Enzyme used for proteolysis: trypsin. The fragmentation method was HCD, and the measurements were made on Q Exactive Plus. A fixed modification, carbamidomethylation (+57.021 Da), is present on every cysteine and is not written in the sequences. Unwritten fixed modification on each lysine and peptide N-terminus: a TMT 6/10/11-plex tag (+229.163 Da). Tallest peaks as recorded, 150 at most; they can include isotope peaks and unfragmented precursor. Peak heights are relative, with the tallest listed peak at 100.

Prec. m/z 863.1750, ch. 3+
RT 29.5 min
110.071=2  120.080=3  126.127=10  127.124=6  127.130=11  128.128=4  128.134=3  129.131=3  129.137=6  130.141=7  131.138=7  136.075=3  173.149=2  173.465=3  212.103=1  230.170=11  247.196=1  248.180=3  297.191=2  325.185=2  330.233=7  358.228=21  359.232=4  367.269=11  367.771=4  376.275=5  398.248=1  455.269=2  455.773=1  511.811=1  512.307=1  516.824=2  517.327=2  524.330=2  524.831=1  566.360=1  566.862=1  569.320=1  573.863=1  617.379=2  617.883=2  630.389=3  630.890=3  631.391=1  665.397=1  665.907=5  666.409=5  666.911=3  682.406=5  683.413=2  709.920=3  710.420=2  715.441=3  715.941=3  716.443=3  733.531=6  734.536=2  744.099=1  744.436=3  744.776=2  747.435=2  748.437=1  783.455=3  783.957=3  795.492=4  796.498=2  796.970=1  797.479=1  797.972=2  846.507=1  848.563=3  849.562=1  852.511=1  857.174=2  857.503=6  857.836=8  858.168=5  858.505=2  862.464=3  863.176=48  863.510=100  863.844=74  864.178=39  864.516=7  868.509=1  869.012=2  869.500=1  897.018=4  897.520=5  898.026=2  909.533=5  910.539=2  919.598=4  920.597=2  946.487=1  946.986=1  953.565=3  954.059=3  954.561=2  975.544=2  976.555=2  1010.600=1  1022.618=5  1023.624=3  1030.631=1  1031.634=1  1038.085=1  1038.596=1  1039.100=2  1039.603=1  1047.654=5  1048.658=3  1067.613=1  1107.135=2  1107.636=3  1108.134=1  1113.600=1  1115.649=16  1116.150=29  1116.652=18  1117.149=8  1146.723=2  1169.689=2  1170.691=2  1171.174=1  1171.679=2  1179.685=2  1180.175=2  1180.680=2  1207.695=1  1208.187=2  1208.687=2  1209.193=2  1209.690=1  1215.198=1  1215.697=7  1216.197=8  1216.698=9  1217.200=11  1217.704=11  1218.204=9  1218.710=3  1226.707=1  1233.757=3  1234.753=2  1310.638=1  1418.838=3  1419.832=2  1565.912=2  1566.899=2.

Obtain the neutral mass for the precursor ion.
2586.503 Da, where the mass equals 3 times (m/z − 1.00728).

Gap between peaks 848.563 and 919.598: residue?
The observed gap, 71.035, agrees with the residue mass of alanine (A), 71.037.

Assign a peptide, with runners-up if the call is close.
QPGGLLGGLFGQSVQADKK
Estimated confidence: 0.99

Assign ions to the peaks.
| m/z | ion |
|---|---|
| 863.510 | prec+++ isotope |
| 863.844 | prec+++ 2nd isotope |
| 863.176 | prec+++ |
| 864.178 | prec+++ 3rd isotope |
| 1116.150 | y18++ isotope |
| 358.228 | b1 |
| 1116.652 | y18++ 2nd isotope |
| 1115.649 | y18++ |
| 367.269 | y2++ |
| 230.170 | whole tag |
| 127.130 | reporter |
| 126.127 | reporter |
| 857.836 | prec-NH3+++ isotope |
| 1117.149 | y18++ 3rd isotope |
| 330.233 | a1 |
| 130.141 | reporter |
| 131.138 | reporter |
| 857.503 | prec-NH3+++ |
| 127.124 | reporter |
| 129.137 | reporter |
| 733.531 | y2 |
| 1047.654 | y5 |
| 909.533 | b8 |
| 897.520 | y13++ isotope |
| 1022.618 | b9 |
| 682.406 | b5 |
| 376.275 | y1 |
| 858.168 | prec-NH3+++ 2nd isotope |
| 795.492 | b6 |
| 897.018 | y13++ |
| 919.598 | y4 |
| 367.771 | y2++ isotope |
| 128.128 | reporter |
| 359.232 | b1 isotope |
| 128.134 | reporter |
| 120.080 | immonium F |
| 954.059 | y14++ isotope |
| 1023.624 | b9 isotope |
| 848.563 | y3 |
| 783.957 | y10++ isotope |
| 709.920 | y9++ |
| 1233.757 | y7 |
| 1048.658 | y5 isotope |
| 953.565 | y14++ |
| 1107.636 | y18-NH3++ isotope |
| 783.455 | y10++ |
| 1418.838 | y9 |
| 744.436 | y18+++ isotope |
| 129.131 | reporter |
| 858.505 | prec-NH3+++ 3rd isotope |
| 910.539 | b8 isotope |
| 734.536 | y2 isotope |
| 617.379 | y7++ |
| 1234.753 | y7 isotope |
| 898.026 | y13++ 2nd isotope |
| 325.185 | int. PGGL |
| 1107.135 | y18-NH3++ |
| 524.330 | y5++ |
| 617.883 | y7++ isotope |
| 683.413 | b5 isotope |
| 796.498 | b6 isotope |
| 1419.832 | y9 isotope |
| 744.776 | y18+++ 2nd isotope |
| 710.420 | y9++ isotope |
| 869.012 | y12++ isotope |
| 1146.723 | y6 |
| 1170.691 | b10 isotope |
| 1565.912 | y10 |
| 920.597 | y4 isotope |
| 857.174 | prec-H2O+++ |
| 1169.689 | b10 |
| 954.561 | y14++ 2nd isotope |
| 569.320 | b4 |
| 852.511 | b7 |
| 524.831 | y5++ isotope |
| 1030.631 | y5-NH3 |
| 573.863 | y6++ |
| 1108.134 | y18-NH3++ 2nd isotope |
| 744.099 | y18+++ |
| 868.509 | y12++ |
| 512.307 | b3 |
| 212.103 | int. PGG |
| 1031.634 | y5-NH3 isotope |
| 849.562 | y3 isotope |
| 1226.707 | b11 |